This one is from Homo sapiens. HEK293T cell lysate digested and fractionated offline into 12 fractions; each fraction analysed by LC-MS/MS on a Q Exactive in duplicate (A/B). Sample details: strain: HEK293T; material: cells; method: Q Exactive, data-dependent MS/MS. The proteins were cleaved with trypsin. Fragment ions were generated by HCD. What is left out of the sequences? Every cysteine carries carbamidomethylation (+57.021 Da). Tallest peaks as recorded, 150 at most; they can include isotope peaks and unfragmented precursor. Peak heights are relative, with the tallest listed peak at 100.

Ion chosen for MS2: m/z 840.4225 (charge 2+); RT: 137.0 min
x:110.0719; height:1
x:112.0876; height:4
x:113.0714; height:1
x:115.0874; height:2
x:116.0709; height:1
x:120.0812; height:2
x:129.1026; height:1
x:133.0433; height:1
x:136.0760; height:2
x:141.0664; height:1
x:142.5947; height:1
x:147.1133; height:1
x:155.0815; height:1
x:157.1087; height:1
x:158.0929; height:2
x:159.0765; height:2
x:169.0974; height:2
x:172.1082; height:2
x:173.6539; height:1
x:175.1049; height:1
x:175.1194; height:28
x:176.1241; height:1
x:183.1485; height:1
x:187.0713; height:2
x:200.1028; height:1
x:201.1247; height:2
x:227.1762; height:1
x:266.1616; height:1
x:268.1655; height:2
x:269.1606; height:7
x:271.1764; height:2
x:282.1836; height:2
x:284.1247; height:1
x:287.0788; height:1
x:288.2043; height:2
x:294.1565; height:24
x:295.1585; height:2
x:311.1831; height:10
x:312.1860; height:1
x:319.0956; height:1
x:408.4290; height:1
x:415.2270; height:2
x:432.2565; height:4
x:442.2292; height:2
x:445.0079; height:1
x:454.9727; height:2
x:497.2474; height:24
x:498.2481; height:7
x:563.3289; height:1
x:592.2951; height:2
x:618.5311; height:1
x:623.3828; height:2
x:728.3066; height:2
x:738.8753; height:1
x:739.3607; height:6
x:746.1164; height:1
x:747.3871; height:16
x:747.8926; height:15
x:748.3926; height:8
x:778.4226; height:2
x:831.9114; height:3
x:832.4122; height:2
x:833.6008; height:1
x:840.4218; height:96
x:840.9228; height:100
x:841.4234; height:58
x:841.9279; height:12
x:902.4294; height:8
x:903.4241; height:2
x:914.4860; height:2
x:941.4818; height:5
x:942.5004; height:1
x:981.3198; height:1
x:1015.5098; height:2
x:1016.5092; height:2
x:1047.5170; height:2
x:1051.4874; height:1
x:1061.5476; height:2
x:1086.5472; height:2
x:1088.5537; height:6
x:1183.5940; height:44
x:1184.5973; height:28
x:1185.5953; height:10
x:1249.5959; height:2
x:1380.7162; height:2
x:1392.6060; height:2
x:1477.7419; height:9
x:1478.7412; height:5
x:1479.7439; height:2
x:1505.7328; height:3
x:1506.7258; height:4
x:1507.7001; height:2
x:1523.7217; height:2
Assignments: [(175.12, "y1+ +R"), (288.20, "y2+ +I"), (432.26, "y4+ +GS"), (592.30, "y5+ +C"), (739.36, "y6+ +F"), (902.43, "y7+ +Y"), (1015.51, "y8+ +L"), (1086.55, "y9+ +A"), (1183.59, "y10+ +P"), (747.39, "y13++ +PGR"), (187.07, "b2+ +GE"), (284.12, "b3+ +P"), (497.25, "b5+ +GR"), (778.42, "b8+ +PAL"), (941.48, "b9+ +Y"), (1088.55, "b10+ +F"), (1505.73, "b14+"), (157.11, "y1-H2O+"), (158.09, "y1-NH3+"), (271.18, "y2-NH3+"), (415.23, "y4-NH3+"), (738.88, "y13-NH3++"), (159.08, "a2+"), (831.91, "p-NH3++"), (840.42, "p++"), (155.08, "int(PG)"), (169.10, "int(PA)"), (201.12, "int(SI)"), (282.18, "int(PAL)"), (311.18, "int(PGR)"), (112.09, "R-NH3 immonium"), (120.08, "F immonium"), (133.04, "C(cam) immonium"), (136.08, "Y immonium"), (176.12, "y1+ M+1"), (312.19, "int(PGR) M+1"), (498.25, "b5+ M+1"), (747.89, "y13++ M+1"), (748.39, "y13++ M+2"), (832.41, "p-NH3++ M+1"), (840.92, "p++ M+1"), (841.42, "p++ M+2"), (841.93, "p++ M+3"), (1016.51, "y8+ M+1"), (1184.60, "y10+ M+1"), (1185.60, "y10+ M+2"), (1506.73, "b14+ M+1")]
Proposed sequence: GEPGRPALYFCGSIR
Estimated confidence: near certain
Precursor error: +3.3 ppm | Organism: Homo sapiens | Observed mass: 1678.830 Da | Order taken from the database: G1-E2, G4-R5, G12-S13